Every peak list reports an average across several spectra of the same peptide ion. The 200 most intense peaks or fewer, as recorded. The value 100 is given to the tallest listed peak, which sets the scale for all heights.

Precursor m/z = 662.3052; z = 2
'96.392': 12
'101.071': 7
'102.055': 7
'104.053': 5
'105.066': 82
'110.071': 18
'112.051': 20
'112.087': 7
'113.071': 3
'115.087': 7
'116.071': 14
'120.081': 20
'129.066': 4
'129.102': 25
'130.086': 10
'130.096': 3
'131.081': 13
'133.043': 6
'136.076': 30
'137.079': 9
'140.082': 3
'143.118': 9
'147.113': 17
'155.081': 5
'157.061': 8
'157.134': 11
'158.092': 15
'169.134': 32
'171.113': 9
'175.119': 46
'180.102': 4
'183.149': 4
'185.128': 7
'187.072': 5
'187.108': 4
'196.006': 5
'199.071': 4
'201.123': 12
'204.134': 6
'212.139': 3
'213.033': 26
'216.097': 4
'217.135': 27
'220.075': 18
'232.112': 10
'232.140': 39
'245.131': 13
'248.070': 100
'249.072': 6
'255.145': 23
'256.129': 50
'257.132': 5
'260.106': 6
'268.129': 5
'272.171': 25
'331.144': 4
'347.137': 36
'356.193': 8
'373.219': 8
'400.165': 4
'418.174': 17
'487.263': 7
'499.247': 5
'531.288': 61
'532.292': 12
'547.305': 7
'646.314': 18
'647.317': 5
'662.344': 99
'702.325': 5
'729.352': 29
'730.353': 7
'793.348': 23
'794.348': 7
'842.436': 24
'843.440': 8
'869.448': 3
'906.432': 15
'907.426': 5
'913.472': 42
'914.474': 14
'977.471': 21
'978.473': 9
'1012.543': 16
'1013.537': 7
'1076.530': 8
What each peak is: 175.119 (y(1)+ +R), 272.171 (y(2)+ +P), 373.219 (y(3)+ +T), 531.288 (y(5)+ +GT), 646.314 (y(6)+ +D), 906.432 (y(8)+ +IM[Oxidation]), 977.471 (y(9)+ +A), 1076.530 (y(10)+ +V), 248.070 (b(2)+ +SC[Carbamidomethyl]), 347.137 (b(3)+ +V), 418.174 (b(4)+ +A), 158.092 (y(1)-NH3+), 255.145 (y(2)-NH3+), 356.193 (y(3)-NH3+), 729.352 (y(7)-CH4SO+), 842.436 (y(8)-CH4SO+), 913.472 (y(9)-CH4SO+), 1012.543 (y(10)-CH4SO+), 400.165 (b(4)-H2O+), 220.075 (a(2)+), 331.144 (internal C[Carbamidomethyl]VA), 104.053 (Imm-M), 112.087 (Imm-R-NH3), 133.043 (Imm-C(cam)), 249.072 (b(2)+ isotope), 532.292 (y(5)+ isotope), 647.317 (y(6)+ isotope), 730.353 (y(7)-CH4SO+ isotope), 843.440 (y(8)-CH4SO+ isotope), 907.426 (y(8)+ isotope), 914.474 (y(9)-CH4SO+ isotope), 978.473 (y(9)+ isotope), 1013.537 (y(10)-CH4SO+ isotope)
Rank 1: SC[Carbamidomethyl]VAIM[Oxidation]DGTTPR (confident, 99%)
PTMs: carbamidomethylation on C2 and oxidation on M6
Formula: C52H90N16O20S2
Explained intensity: 45%
Backbone bonds with an ion: 8 of 11
Protein's organism: Escherichia coli

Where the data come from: Material from Escherichia coli was analysed. The fragments were produced by HCD.